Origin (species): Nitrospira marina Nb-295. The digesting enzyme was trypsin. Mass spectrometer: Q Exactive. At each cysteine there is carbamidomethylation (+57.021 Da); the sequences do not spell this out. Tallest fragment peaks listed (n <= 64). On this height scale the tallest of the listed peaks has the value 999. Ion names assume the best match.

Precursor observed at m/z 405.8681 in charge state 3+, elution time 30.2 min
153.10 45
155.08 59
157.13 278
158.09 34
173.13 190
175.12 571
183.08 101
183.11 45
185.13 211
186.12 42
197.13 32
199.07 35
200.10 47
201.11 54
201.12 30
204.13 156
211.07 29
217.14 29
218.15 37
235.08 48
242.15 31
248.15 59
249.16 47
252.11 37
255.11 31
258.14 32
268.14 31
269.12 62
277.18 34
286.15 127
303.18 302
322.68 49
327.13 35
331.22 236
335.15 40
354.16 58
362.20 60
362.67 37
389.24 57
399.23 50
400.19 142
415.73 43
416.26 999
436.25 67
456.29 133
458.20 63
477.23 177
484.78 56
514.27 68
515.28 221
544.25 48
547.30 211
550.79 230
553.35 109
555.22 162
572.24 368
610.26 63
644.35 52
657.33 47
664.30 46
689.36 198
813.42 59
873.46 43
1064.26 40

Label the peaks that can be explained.
175.12 (y1), 303.18 (y2), 416.26 (y3), 547.30 (y4), 644.35 (y5), 322.68 (y5++), 458.20 (b4), 572.24 (b5), 335.15 (b6++), 158.09 (y1-NH3), 286.15 (y2-NH3), 399.23 (y3-NH3), 555.22 (b5-NH3), 544.25 (a5), 400.19 (p-NH3+++), 242.15 (internal LQ)

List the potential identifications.
GDERNPMLQR (0.98)

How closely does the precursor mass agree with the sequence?
The theoretical m/z is 405.8681, which gives an error of -0.1 ppm.